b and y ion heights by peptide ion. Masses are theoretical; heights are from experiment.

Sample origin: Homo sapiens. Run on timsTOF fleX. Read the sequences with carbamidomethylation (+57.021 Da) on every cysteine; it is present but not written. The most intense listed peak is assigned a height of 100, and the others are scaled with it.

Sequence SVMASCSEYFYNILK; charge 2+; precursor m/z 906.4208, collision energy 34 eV
373.281 100 y3
389.185 48 b4
476.217 27 b5
487.324 79 y4
636.248 90 b6
650.387 22 y5
723.280 47 b7
797.456 36 y6
852.323 52 b8
960.519 25 y7
1015.386 52 b9
1089.562 18 y8
1162.454 30 b10
1176.594 23 y9
1336.624 58 y10
1423.656 18 y11
1439.561 27 b12
1494.693 32 y12
1552.645 42 b13

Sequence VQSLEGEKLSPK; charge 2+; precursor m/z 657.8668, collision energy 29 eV
444.282 97 y4
557.293 100 b5
758.441 74 y7
887.483 49 y8
1000.567 51 y9
1087.599 82 y10

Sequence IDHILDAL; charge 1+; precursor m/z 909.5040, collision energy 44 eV
366.177 100 b3
479.261 86 b4
544.334 72 y5
592.345 78 b5
681.393 91 y6
707.372 46 b6
778.409 57 b7

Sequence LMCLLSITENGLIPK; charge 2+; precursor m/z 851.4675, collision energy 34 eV
244.166 93 y2
357.250 12 y3
405.162 63 b3
470.334 46 y4
518.247 74 b4
527.355 56 y5
631.331 89 b5
641.398 56 y6
718.363 43 b6
770.441 49 y7
831.447 71 b7
871.488 75 y8
984.572 46 y9
1071.604 100 y10
1184.688 13 y11
1297.773 47 y12

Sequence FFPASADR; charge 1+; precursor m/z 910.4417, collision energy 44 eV
361.183 100 y3
448.215 92 y4
616.305 99 y6
621.303 92 b6
763.373 60 y7

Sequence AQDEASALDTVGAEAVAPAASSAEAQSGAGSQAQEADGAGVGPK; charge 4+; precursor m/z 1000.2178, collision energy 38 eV
457.277 63 y5
602.242 36 b6
657.818 95 y14^2
673.279 66 b7
700.362 43 y8
993.462 91 y22^2
1028.501 72 y11
1080.494 88 y24^2
1101.506 60 b11
1200.057 67 y27^2
1235.576 100 y28^2
1285.110 59 y29^2

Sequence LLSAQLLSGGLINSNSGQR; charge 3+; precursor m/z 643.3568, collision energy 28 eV
227.175 100 b2
648.306 22 y6
651.842 60 y13^2
739.471 54 b7
762.349 43 y7
875.433 8 y8
940.546 53 b10
1166.714 31 b12

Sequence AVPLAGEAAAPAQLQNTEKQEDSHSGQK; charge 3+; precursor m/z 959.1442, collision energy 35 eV
452.287 22 b5
509.308 65 b6
638.351 42 b7
709.388 86 b8
780.425 47 b9
851.462 48 b10
948.515 21 b11
1012.985 53 y18^2
1048.504 78 y19^2
1084.022 31 y20^2
1119.541 36 y21^2
1143.539 15 y10
1212.573 87 y23^2
1248.091 100 y24^2
1353.160 36 y26^2

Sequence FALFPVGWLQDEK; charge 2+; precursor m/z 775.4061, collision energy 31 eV
332.197 49 b3
479.265 32 b4
519.241 39 y4
875.426 29 y7
918.487 5 b8
1071.547 100 y9

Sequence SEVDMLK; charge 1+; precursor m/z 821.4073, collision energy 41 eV
217.082 22 b2
260.197 28 y2
316.150 25 b3
391.237 53 y3
431.177 100 b4
506.264 22 y4
562.218 90 b5
605.333 52 y5
675.302 56 b6
734.375 17 y6

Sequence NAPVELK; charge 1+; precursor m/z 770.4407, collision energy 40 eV
260.197 68 y2
389.239 10 y3
488.308 72 y4
511.251 43 b5
585.361 100 y5
624.335 60 b6
656.398 74 y6

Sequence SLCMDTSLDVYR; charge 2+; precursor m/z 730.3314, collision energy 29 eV
338.182 68 y2
361.154 71 b3
437.251 40 y3
492.194 63 b4
552.278 100 y4
607.221 57 b5
665.362 44 y5
708.269 73 b6
752.394 73 y6
853.441 80 y7
908.385 41 b8
968.468 79 y8
1023.412 28 b9
1099.509 41 y9
1259.539 36 y10

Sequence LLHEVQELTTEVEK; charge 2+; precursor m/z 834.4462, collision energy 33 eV
276.155 88 y2
364.234 44 b3
493.277 38 b4
592.345 68 b5
706.362 83 y6
720.404 74 b6
819.446 69 y7
849.446 12 b7
948.488 100 y8
1076.547 79 y9
1175.615 45 y10
1304.658 74 y11